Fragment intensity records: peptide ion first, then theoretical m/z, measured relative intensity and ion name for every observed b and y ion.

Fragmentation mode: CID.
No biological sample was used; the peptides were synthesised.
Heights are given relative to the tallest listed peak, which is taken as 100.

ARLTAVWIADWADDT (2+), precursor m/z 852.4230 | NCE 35
911.55/100 <b8>
612.38/85 <b6>
792.89/83 <b14++>
793.30/83 <y7>
1092.46/60 <y9>
982.58/58 <b9>
798.46/56 <b7>
1097.61/43 <b10>
1283.69/35 <b11>
906.38/28 <y8>
607.24/19 <y5>
1354.73/18 <b12>
735.38/16 <b13++>
722.26/15 <y6>
513.31/13 <b5>
1191.53/8 <y10>
421.16/7 <y4>
677.87/7 <b12++>
642.35/6 <b11++>
442.28/4 <b4>
1469.75/4 <b13>
1262.57/3 <y11>
350.12/2 <y3>
1476.70/2 <y13>
341.23/1 <b3>
549.31/1 <b10++>
1363.62/1 <y12>
456.28/1 <b8++>
1584.78/1 <b14>

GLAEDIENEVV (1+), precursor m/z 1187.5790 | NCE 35
1070.50/100 <b10>
971.43/43 <b9>
728.35/9 <b7>
842.39/6 <b8>
599.30/6 <b6>
1017.47/3 <y9>
486.22/2 <b5>
702.37/2 <y6>
946.44/1 <y8>
589.28/1 <y5>
817.39/1 <y7>
371.19/1 <b4>
460.24/1 <y4>

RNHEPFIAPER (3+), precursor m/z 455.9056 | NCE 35
415.23/100 <y7++>
537.25/71 <b4>
391.19/70 <b6++>
472.25/62 <y4>
447.73/53 <b7++>
585.34/50 <y5>
483.25/45 <b8++>
401.21/41 <y3>
317.66/30 <b5++>
269.13/26 <b4++>
408.21/21 <b3>
829.46/20 <y7>
781.37/10 <b6>
732.40/9 <y6>
596.30/7 <b10++>
634.31/4 <b5>
201.11/4 <y3++>
175.12/4 <y1>
204.61/3 <b3++>
236.63/2 <y4++>
271.15/2 <b2>
479.75/2 <y8++>
304.16/2 <y2>
894.46/1 <b7>
293.17/1 <y5++>
965.50/1 <b8>
366.71/1 <y6++>
548.28/1 <y9++>
531.78/1 <b9++>
958.50/1 <y8>
136.08/1 <b2++>
605.30/1 <y10++>
1062.55/1 <b9>

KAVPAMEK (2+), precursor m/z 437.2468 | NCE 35
575.29/100 <y5>
745.39/80 <y7>
727.38/34 <b7>
407.20/30 <y3>
674.35/28 <y6>
396.26/24 <b4>
373.20/20 <y7++>
467.30/20 <b5>
598.34/19 <b6>
299.21/19 <b3>
147.11/18 <y1>
337.68/13 <y6++>
276.16/12 <y2>
364.19/11 <b7++>
200.14/9 <b2>
234.15/3 <b5++>
288.15/2 <y5++>